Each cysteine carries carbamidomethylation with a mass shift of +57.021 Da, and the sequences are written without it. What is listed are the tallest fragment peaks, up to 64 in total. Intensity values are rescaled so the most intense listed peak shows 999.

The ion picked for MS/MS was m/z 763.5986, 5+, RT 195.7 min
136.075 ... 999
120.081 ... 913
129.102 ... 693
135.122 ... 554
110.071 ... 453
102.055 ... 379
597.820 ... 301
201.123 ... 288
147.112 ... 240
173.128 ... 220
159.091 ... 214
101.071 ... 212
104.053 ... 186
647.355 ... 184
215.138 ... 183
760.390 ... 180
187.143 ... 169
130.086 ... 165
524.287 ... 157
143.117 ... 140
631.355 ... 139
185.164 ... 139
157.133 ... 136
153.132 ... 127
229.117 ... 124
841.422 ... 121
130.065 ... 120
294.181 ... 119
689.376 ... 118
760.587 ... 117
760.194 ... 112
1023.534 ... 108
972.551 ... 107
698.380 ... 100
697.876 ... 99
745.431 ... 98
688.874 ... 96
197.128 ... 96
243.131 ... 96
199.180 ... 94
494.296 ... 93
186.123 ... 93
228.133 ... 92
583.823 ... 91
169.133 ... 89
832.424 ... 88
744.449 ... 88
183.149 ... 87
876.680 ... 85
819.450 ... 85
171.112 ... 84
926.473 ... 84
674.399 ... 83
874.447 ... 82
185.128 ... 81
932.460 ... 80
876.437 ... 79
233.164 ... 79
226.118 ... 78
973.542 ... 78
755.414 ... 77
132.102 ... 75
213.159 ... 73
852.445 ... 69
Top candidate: LSLHRTPAGNFVTLEEGKGDLEEYGQDLLHTVFK
Probability: 90%
Competing matches: none found
Modified residues: none; Elemental formula: C171H265N45O54; Error: +5.0 ppm; Backbone bonds with an ion: 12 of 33; Neutral mass: 3812.957 Da
What each peak is:
| m/z | ion |
|---|---|
| 136.075 | imm Y |
| 120.081 | imm F |
| 129.102 | y1-H2O |
| 110.071 | imm H |
| 102.055 | imm E |
| 597.820 | b11++ |
| 201.123 | b2 |
| 147.112 | y1 |
| 173.128 | a2 |
| 101.071 | imm Q |
| 647.355 | b12++ |
| 215.138 | internal-TL |
| 760.390 | precursor-NH3^5 iso1 |
| 187.143 | internal-TL-CO |
| 130.086 | y1-NH3 |
| 524.287 | b10++ |
| 631.355 | y5 |
| 229.117 | internal-DL |
| 294.181 | y2 |
| 689.376 | b13-H2O++ iso1 |
| 760.587 | precursor-NH3^5 iso2 |
| 760.194 | precursor-NH3^5 |
| 972.551 | y8 |
| 698.380 | b13++ iso1 |
| 697.876 | b13++ |
| 688.874 | b13-H2O++ |
| 197.128 | y3++ |
| 243.131 | internal-LE |
| 494.296 | y4 |
| 186.123 | internal-GK |
| 932.460 | y16++ |
| 226.118 | internal-PAG |

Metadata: Sample: Homo sapiens. Q-Exactive Plus LC-MS/MS proteomics of cell lysate; S1-S4 are fractions or sample sets, with 'Neg' and 'Pos' probably denoting set labels. The peptides come from proteins digested with trypsin. Spectra were acquired by HCD fragmentation.